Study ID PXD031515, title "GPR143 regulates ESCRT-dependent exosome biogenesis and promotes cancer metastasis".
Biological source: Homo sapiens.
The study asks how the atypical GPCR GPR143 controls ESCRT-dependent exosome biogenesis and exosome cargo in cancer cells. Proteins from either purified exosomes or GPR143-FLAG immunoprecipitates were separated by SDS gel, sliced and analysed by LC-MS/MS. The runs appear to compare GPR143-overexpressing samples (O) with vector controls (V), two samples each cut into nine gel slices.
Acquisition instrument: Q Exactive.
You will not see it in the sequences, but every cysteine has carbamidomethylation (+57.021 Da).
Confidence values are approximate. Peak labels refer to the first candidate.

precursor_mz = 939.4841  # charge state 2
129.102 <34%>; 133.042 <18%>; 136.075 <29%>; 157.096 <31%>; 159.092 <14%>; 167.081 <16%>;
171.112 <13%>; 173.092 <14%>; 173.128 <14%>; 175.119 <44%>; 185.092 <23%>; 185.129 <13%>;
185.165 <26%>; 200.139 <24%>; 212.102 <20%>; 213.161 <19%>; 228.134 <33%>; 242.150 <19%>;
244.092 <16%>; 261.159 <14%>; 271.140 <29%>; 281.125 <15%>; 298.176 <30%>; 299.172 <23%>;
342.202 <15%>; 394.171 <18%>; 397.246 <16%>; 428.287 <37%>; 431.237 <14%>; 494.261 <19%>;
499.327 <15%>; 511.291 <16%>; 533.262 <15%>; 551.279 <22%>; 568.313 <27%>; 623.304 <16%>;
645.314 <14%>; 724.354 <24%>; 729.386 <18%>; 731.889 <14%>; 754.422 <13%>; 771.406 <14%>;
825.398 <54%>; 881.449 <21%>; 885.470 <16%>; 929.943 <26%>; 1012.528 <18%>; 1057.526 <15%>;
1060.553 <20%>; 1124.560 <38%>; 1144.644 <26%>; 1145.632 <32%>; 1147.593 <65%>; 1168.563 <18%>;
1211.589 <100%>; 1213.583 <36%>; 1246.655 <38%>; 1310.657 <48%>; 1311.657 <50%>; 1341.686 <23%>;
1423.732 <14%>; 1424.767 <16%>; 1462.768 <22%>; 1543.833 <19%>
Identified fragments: 175.119 -> y1+ | 623.304 -> y5+ | 724.354 -> y6+ | 825.398 -> y7+ | 1124.560 -> y9+ | 1211.589 -> y10+ | 1310.657 -> y11+ | 1423.732 -> y12+ | 157.096 -> b2+ | 271.140 -> b3+ | 568.313 -> b6+ | 754.422 -> b8+ | 1060.553 -> y9-CH4SO+ | 1147.593 -> y10-CH4SO+ | 1246.655 -> y11-CH4SO+ | 1543.833 -> y14-CH4SO+ | 551.279 -> b6-NH3+ | 129.102 -> a2+ | 298.176 -> internal PSL | 397.246 -> internal PSLV | 159.092 -> Imm-W | 1311.657 -> y11+ 13C
Rank 1: GVNPSLVSWLTTMM[Oxidation]GLR
How sure: 55%
Also possible: GVNPSLVSWLTTM[Oxidation]MGLR (40%)
Source protein: Large proline-rich protein BAG6 (BAG6, P46379); Location: 905-921; Taxon: Homo sapiens